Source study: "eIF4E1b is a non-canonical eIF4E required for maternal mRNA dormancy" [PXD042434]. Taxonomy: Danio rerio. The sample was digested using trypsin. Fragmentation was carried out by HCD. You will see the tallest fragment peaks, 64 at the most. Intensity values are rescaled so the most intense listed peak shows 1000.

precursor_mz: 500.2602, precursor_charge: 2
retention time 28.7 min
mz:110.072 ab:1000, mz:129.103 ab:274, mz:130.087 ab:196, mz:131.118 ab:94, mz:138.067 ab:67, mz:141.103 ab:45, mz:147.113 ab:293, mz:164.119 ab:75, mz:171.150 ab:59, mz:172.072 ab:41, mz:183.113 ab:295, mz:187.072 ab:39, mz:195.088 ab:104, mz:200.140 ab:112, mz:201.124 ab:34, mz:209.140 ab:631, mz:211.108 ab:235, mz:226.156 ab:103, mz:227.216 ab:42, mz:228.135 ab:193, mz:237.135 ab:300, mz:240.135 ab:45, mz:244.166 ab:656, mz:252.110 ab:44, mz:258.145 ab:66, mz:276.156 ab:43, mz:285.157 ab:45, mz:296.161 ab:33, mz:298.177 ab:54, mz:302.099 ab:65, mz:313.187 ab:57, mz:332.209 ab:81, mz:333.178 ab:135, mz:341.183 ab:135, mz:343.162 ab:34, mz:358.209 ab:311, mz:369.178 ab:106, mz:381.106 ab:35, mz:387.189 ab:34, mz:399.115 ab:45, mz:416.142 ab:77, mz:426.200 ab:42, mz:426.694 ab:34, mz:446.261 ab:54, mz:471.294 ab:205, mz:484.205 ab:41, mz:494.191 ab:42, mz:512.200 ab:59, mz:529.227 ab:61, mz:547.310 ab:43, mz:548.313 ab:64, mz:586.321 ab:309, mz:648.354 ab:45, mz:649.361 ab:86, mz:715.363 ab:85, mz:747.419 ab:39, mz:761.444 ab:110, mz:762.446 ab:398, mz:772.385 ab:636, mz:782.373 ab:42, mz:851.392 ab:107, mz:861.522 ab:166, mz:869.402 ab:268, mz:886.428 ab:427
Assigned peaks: 147.113 is y1 | 244.166 is y2 | 358.209 is y3 | 471.294 is y4 | 586.321 is y5 | 715.363 is y6 | 772.385 is y7 | 886.428 is y8 | 228.135 is b2 | 285.157 is b3 | 529.227 is b5 | 129.103 is y1-18 | 130.087 is y1-17 | 226.156 is y2-18 | 341.183 is y3-17 | 869.402 is y8-17 | 211.108 is b2-17 | 512.200 is b5-17 | 200.140 is a2 | 172.072 is int. NG | 187.072 is int. GE | 302.099 is int. GED | 343.162 is int. DIN | 416.142 is int. NGED
Assignment: LNGEDINPK (confidence 0.99)
Theoretical neutral mass: 998.5033 Da
Explained intensity: 50%
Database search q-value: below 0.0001
Protein's organism: Danio rerio
Observed mass: 998.506 Da
Residues the ladder does not order: none